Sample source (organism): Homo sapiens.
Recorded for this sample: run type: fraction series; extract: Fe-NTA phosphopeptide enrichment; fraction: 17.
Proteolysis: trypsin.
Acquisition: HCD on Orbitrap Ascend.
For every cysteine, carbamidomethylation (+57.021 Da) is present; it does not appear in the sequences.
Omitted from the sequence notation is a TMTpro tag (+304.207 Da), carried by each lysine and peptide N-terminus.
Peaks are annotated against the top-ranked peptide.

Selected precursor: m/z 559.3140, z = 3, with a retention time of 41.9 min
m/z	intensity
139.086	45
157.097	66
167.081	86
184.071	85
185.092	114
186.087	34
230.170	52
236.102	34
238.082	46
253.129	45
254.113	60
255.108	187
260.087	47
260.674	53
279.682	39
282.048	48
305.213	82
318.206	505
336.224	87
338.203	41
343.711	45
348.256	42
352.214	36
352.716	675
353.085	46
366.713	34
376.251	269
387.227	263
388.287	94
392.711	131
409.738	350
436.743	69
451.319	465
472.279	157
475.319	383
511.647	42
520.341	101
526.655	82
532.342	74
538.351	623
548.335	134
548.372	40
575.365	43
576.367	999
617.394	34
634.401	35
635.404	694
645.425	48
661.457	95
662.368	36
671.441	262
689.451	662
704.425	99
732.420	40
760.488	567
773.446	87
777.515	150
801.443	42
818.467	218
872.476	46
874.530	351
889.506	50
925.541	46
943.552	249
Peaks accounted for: 451.319 y1+ +K, 538.351 y2+ +S, 635.404 y3+ +P, 318.206 y3++, 376.251 b1+ +A, 475.319 b2+ +V, 576.367 b3+ +T, 689.451 b4+ +I, 760.488 b5+ +A, 874.530 b6+ +N, 520.341 y2-H2O+, 260.674 y2-H2O++, 617.394 y3-H2O+, 704.425 y4-H3PO4+, 352.716 y4-H3PO4++, 818.467 y5-H3PO4+, 409.738 y5-H3PO4++, 889.506 y6-H3PO4+, 671.441 b4-H2O+, 943.552 b7-H3PO4+, 348.256 a1+, 548.372 a3+, 661.457 a4+, 526.655 precursor-H3PO4+++, 157.097 internal PS-CO, 167.081 internal PS-H2O, 185.092 internal PS, 186.087 internal AN, 282.048 internal NS[+79.9663], 353.085 internal ANS[+79.9663], 305.213 whole tag
Sequences that fit:
1. AVTIANS[+79.9663]PSK: 99%
Modifications: phosphorylation on S7; Precursor error: -0.1 ppm; Explained intensity: 77%; Bond coverage: 9 of 9; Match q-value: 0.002; Protein match: Serum response factor-binding protein 1 (SRFBP1, Q8NEF9); Residues: 197-206; Organism: Homo sapiens; Precursor neutral mass: 1674.920 Da; Residues whose order the peaks leave open: none